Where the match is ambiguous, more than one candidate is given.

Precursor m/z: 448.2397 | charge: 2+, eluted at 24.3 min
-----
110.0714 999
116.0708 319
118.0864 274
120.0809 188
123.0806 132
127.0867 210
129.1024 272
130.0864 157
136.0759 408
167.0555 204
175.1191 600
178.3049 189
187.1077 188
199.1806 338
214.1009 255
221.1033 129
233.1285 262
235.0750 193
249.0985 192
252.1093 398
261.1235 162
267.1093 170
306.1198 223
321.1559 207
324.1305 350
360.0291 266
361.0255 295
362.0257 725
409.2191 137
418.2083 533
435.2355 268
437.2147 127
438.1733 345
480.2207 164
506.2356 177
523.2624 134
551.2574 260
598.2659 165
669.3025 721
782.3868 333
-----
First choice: ILAM[Dioxidation]PYR - 0.90
Chemical formula: C40H66N10O11S
Calculated monoisotopic mass: 894.4633 Da
Precursor error: +1.7 ppm
Share of listed intensity explained: 31%
Backbone bonds with an ion: 5 of 6
Precursor neutral mass: 894.465 Da
Stretches of unproven order: P5-Y6
Fragment ions: 175.12: y1, 435.24: y3, 598.27: y4, 669.30: y5, 782.39: y6, 321.16: y2-NH3, 418.21: y3-NH3, 199.18: a2, 136.08: imm Y

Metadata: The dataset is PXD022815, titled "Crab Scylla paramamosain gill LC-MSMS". Origin (species): Scylla paramamosain. Proteins were digested with trypsin. Measured on Orbitrap Fusion Lumos (HCD).